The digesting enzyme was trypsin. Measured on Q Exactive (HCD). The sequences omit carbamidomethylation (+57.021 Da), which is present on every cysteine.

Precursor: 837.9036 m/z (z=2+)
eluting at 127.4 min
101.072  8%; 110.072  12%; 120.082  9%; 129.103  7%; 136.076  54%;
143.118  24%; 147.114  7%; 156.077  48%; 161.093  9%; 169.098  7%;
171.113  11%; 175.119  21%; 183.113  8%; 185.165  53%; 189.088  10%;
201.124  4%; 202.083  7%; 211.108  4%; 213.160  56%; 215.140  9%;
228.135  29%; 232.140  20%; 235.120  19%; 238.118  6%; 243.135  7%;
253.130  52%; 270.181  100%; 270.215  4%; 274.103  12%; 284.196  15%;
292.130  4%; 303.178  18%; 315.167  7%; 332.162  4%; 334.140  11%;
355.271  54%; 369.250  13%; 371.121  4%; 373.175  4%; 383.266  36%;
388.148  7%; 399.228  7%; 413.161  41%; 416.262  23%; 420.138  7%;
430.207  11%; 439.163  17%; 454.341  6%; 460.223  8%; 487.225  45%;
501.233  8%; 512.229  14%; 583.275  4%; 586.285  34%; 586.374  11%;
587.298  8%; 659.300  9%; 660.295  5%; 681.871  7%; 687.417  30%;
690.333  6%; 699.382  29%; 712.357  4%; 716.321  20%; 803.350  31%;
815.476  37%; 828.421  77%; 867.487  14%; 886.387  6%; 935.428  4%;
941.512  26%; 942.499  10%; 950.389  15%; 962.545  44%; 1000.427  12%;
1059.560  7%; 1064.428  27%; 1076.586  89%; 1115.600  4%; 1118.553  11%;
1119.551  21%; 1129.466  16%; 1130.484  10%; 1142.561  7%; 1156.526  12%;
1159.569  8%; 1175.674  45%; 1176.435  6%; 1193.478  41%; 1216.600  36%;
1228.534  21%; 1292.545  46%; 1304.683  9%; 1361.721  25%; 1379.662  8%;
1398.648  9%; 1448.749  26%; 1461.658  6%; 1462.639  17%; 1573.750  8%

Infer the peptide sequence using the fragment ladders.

Taking the precursor at m/z 837.9036 with its charge of 2+, we get a neutral mass of 1673.793 Da.

y series read C-terminus first; origin at water plus a proton (19.018):
y1 156.077: +137.059 = H
y2 253.130: +97.053 = P
y3 413.161: +160.031 = C(+57.02)
y4 512.229: +99.068 = V
y5 659.300: +147.071 = F
y6 716.321: +57.021 = G
y7 803.350: +87.029 = S
y8 950.389: +147.039 = M(+15.99)
y9 1064.428: +114.039 = N
y10 1193.478: +129.050 = E
y11 1292.545: +99.067 = V
y13 1462.639: +170.094 = possibly A + V, or G + L/I (order not shown)
How far from the last y ion to MH+? 212.16 = possibly L/I + V (order not shown)

Reading the b ions from the N-terminus, with a proton (1.007) as the start:
b2 213.160: +212.153 = possibly L/I + V (order not shown)
b3 270.181: +57.021 = G
b4 383.266: +113.085 = L/I

The steps fix [212.153]GLVENM[Oxidation]SGFVCPH, where a mass stands for residues that they leave open. I and L are not distinguished.

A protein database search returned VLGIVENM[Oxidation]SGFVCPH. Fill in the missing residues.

212.153: VL, 212.152 by calculation
Total: 1673.791 Da calculated, 1673.793 Da from the precursor.

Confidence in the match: high
Peak assignments: imm(H) at 110.072, imm(F) at 120.082, y1 at 156.077, a2 at 185.165, b2 at 213.160, y2-H2O at 235.120, y2 at 253.130, b3 at 270.181, internal LGI at 284.196, internal SGF at 292.130, a4 at 355.271, b4 at 383.266, y3 at 413.161, internal M[Oxidation]SGF at 439.163, y4 at 512.229, y5 at 659.300, y6 at 716.321, y7 at 803.350, y8-CH4SO at 886.387, y8 at 950.389, y9-CH4SO at 1000.427, y9 at 1064.428, y10-NH3 at 1176.435, y10 at 1193.478, y11 at 1292.545, y13-CH4SO at 1398.648, y13 at 1462.639